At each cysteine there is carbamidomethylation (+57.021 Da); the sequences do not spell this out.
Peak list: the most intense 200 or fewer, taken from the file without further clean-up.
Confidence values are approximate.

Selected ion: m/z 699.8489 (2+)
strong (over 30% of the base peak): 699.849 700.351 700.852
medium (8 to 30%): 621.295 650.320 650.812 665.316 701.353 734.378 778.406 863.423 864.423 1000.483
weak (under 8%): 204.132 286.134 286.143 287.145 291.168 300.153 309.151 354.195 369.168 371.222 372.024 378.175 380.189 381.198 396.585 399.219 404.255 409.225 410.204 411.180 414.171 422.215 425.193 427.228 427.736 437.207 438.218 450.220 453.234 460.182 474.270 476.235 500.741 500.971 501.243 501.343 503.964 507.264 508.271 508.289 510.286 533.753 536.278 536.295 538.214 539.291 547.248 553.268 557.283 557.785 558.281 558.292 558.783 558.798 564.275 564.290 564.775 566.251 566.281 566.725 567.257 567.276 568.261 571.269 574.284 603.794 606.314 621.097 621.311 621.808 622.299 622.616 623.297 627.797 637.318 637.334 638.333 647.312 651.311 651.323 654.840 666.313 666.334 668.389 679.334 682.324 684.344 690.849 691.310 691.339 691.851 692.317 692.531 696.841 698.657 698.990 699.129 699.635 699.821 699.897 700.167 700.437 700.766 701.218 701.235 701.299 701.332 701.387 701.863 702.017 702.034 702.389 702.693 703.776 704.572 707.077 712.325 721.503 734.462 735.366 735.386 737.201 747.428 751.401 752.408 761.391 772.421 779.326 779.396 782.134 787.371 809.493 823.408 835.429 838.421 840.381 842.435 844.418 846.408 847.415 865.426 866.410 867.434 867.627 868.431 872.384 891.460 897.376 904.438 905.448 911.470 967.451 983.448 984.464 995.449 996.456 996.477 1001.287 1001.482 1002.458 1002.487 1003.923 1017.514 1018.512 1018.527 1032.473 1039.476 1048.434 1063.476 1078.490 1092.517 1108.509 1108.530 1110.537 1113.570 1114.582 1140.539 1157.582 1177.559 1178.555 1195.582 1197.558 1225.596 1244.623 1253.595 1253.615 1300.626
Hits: {"VGEIHEIGCLSGK": "99%"}
Modified residues: only the fixed ones | Monoisotopic mass: 1397.6973 Da | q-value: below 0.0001 | Measured neutral mass: 1397.683 Da
Ion assignments: y2 at 204.132, y3 at 291.168, y4 at 404.255, y5 at 564.275, y6 at 621.295, y7 at 734.378, y8 at 863.423, y9 at 1000.483, y9 2+ at 500.741, y10 at 1113.570, y10 2+ at 557.283, y11 2+ at 621.808, y12 2+ at 650.320, b3 at 286.143, b4 at 399.219, b5 at 536.278, b6 at 665.316, b7 at 778.406, b8 at 835.429, b9 at 995.449, b10 at 1108.530, b11 at 1195.582, y5-NH3 at 547.248, y8-NH3 at 846.408, y9-NH3 at 983.448, y11-NH3 at 1225.596, b6-H2O at 647.312, b11-H2O at 1177.559, a5 at 508.289, precursor-H2O 2+ at 690.849, precursor-NH3 2+ at 691.339, precursor 2+ at 699.849, internal GEI at 300.153, internal EIH at 380.189, internal EIGC at 460.182, y9 2+ isotope at 501.243, y10 2+ isotope at 557.785, y10 2+ 2nd isotope at 558.292, y10 2+ 3rd isotope at 558.798, y6 isotope at 622.299, y6 2nd isotope at 623.297, b6 isotope at 666.313, precursor 2+ isotope at 700.351, precursor 2+ 2nd isotope at 700.852, y7 isotope at 735.386, y8 isotope at 864.423, y8 2nd isotope at 865.426, b9 isotope at 996.456, y9 isotope at 1001.482, y9 2nd isotope at 1002.487, y10 isotope at 1114.582, b11-H2O isotope at 1178.555

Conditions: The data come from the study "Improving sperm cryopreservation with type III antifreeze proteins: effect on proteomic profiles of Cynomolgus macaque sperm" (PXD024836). Recorded for this sample: organism: Macaca fascicularis; material: sperm. The protease here was trypsin. Mass spectrometer used: timsTOF Pro.